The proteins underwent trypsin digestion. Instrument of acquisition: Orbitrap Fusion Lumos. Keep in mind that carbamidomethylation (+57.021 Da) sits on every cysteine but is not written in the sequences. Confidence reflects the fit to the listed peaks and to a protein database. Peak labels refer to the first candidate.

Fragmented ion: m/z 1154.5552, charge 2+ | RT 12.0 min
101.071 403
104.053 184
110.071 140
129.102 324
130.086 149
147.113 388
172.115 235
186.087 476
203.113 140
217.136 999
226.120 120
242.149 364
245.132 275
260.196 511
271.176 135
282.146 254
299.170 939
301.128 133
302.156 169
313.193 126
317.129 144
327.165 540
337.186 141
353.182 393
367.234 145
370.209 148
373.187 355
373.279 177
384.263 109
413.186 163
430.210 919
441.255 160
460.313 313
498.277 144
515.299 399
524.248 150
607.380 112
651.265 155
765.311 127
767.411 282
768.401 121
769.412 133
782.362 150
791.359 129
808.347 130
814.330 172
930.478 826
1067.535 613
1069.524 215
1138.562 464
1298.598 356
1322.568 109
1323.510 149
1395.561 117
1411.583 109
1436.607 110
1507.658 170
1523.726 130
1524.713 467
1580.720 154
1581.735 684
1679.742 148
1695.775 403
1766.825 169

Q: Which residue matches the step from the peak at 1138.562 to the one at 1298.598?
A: Delta = 160.036; match: cysteine (C) with carbamidomethylation (residue mass 160.031).

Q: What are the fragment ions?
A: 147.113 y1, 260.196 y2, 373.279 y3, 460.313 y4, 607.380 y5, 767.411 y6, 930.478 y7, 1067.535 y8, 1138.562 y9, 1298.598 y10, 1523.726 y12, 1580.720 y13, 245.132 b2, 373.187 b3, 430.210 b4, 129.102 y1-H2O, 130.086 y1-NH3, 782.362 y13-NH3(2+), 413.186 b4-NH3, 217.136 a2, 186.087 QG internal, 226.120 PQ internal, 242.149 LQ internal, 299.170 LQG internal, 301.128 HY internal, 370.209 QGLA internal, 101.071 Q immonium, 104.053 M immonium, 110.071 H immonium

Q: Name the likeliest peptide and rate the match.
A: MLQGLANGPQCAHYCFSLLK
ID confidence: confident, 99%

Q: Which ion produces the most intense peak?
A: It is a2 at m/z 217.136: the first 2 residues (ML), charge 1+, minus CO.